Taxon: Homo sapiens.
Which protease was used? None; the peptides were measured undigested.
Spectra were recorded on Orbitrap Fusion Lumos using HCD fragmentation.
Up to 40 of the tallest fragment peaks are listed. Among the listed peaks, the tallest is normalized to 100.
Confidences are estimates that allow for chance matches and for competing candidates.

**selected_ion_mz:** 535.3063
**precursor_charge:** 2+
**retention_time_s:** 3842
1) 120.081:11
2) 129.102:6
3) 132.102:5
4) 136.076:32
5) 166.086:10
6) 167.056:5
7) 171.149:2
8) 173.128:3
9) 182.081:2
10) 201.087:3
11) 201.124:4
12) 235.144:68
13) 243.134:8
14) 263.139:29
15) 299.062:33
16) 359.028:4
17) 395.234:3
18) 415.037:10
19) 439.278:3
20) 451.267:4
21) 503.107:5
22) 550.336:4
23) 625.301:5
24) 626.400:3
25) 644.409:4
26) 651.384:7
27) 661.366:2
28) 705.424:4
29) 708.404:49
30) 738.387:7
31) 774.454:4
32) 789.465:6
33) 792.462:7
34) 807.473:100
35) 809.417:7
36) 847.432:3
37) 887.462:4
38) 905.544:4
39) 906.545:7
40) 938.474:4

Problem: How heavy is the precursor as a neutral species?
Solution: The value is 1068.598 Da, the product of (m/z − 1.00728) and 2.

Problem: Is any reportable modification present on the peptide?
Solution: Modifications to report: none.

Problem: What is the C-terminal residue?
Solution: Tyrosine, written Y.

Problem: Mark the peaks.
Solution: y7+ at 807.47 | a2+ at 235.14 | y6+ at 708.40 | immonium Y at 136.08 | b2+ at 263.14 | y8+ at 906.55 | y5+ at 651.38 | y7-H2O+ at 789.47 | y3+ at 451.27 | y4+ at 550.34 | int. TV at 201.12 | y7-H2O++ at 395.23 | int. TV-CO at 173.13 | y1+ at 182.08

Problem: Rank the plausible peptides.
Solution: YVVGTVLRY
Conf.: 99%

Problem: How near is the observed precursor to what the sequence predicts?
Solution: From the calculated m/z, 535.3057, an error of +1.2 ppm follows.

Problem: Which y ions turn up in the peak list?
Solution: y1, y3, y4, y5, y6, y7 and y8.